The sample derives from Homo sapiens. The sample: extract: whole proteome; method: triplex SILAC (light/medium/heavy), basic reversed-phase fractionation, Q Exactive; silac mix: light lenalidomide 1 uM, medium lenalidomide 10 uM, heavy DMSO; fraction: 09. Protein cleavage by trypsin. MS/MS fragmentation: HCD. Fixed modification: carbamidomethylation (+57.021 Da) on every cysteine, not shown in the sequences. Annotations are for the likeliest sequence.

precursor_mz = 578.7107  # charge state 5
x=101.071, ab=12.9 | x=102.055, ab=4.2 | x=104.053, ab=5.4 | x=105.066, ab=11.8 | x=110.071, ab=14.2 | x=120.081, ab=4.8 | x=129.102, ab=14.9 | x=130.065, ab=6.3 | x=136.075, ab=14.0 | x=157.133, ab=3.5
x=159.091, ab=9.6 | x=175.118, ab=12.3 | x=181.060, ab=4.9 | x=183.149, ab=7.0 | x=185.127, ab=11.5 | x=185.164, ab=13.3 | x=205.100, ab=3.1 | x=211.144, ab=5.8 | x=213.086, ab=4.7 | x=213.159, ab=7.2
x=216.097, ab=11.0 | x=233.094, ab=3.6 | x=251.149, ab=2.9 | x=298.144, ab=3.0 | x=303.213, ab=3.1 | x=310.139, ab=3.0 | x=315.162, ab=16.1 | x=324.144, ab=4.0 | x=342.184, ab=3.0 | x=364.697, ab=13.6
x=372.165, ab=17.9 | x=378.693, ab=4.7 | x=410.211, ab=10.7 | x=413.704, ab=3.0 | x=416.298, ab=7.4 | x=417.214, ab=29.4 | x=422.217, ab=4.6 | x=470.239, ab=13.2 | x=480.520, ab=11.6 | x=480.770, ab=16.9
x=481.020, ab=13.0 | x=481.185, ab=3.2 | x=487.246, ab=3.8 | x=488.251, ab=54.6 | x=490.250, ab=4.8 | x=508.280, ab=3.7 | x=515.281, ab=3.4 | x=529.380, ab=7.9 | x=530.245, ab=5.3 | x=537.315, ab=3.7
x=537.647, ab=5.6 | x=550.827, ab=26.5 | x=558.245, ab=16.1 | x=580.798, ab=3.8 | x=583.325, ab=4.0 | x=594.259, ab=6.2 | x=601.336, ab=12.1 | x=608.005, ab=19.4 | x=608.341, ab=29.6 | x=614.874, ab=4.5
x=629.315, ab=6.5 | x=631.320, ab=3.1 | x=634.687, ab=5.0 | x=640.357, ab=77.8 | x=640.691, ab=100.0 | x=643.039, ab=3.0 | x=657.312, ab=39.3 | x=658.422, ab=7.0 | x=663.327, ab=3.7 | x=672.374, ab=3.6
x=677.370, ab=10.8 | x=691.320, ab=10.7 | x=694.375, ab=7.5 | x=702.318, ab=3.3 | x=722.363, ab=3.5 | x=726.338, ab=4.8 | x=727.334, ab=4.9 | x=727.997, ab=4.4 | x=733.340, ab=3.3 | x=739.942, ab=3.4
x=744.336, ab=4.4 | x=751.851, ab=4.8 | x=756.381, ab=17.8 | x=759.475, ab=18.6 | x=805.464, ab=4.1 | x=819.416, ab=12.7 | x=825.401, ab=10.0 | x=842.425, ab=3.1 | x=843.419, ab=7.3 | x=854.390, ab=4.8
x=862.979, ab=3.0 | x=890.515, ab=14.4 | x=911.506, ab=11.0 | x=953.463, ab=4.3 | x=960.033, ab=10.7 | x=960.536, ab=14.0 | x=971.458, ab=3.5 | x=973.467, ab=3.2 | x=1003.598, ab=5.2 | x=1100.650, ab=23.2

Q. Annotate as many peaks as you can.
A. 101.071 immonium Q; 102.055 immonium E; 104.053 immonium M; 110.071 immonium H; 136.075 immonium Y; 159.091 immonium W; 175.118 y1; 183.149 int PL-CO; 205.100 int MT-CO; 211.144 int PL; 213.086 int PD; 216.097 int SQ; 233.094 int MT; 251.149 int HL; 303.213 y2; 310.139 int PPD; 324.144 int HW; 342.184 int PLM; 372.165 b3; 378.693 b6^2; 416.298 y3; 481.185 int PDMH; 529.380 y4; 537.315 y13^3; 537.647 y13^3 isotope; 550.827 y9^2; 558.245 b4; 608.005 y15^3; 608.341 y15^3 isotope; 614.874 y10^2; 629.315 a5; 640.357 y16^3; 640.691 y16^3 isotope; 657.312 b5; 658.422 y5; 691.320 int PPDMHL; 722.363 int PDMHLK; 739.942 y12^2; 756.381 b6; 759.475 y6; 805.464 y13^2; 843.419 b7; 862.979 y14^2; 890.515 y7; 911.506 y15^2; 953.463 b8-H2O; 960.033 y16^2; 960.536 y16^2 isotope; 1003.598 y8; 1100.650 y9

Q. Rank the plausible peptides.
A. YAHWVVSQPPDMHLKPLMTELLKR
Chance of being right: 99%

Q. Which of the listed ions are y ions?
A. y1, y2, y3, y4, y5, y6, y7, y8, y9, y10, y12, y13, y14, y15 and y16.

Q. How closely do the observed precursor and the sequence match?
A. The deviation from the calculated m/z of 578.7111 is -0.8 ppm.